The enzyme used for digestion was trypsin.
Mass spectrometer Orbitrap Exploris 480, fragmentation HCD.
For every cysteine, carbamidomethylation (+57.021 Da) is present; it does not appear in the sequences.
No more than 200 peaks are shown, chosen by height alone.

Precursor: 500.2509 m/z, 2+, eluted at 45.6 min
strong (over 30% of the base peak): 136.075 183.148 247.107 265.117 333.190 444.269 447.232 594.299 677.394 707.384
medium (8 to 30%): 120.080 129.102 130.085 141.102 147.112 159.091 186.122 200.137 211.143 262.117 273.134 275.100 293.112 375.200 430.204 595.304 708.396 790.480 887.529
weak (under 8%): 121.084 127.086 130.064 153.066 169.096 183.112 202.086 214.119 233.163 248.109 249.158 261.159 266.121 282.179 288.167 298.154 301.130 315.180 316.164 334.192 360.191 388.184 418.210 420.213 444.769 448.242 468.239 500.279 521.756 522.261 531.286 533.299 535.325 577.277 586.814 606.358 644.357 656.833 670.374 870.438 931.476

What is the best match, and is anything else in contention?
EYIFNWK, probability 99%

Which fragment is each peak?
120.080 -> imm. F; 121.084 -> imm. F isotope; 129.102 -> y_1-H2O; 130.085 -> y_1-NH3; 136.075 -> imm. Y; 147.112 -> y_1; 159.091 -> imm. W; 233.163 -> int(IF-CO); 261.159 -> int(IF); 262.117 -> int(FN); 265.117 -> a_2; 266.121 -> a_2 isotope; 273.134 -> int(NW-CO); 275.100 -> b_2-H2O; 293.112 -> b_2; 301.130 -> int(NW); 315.180 -> y_2-H2O; 316.164 -> y_2-NH3; 333.190 -> y_2; 334.192 -> y_2 isotope; 375.200 -> int(IFN); 388.184 -> b_3-H2O; 430.204 -> y_3-NH3; 447.232 -> y_3; 577.277 -> y_4-NH3; 594.299 -> y_4; 595.304 -> y_4 isotope; 707.384 -> y_5; 870.438 -> y_6

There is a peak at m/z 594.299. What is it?
The ion at m/z 594.299 is y_4, corresponding to the last 4 residues (FNWK), charge 1+.

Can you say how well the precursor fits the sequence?
Calc. m/z 500.2504, error +1.1 ppm.

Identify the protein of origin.
Rab3 GTPase-activating protein catalytic subunit (rbg-1, Q93538), residues 867 to 873.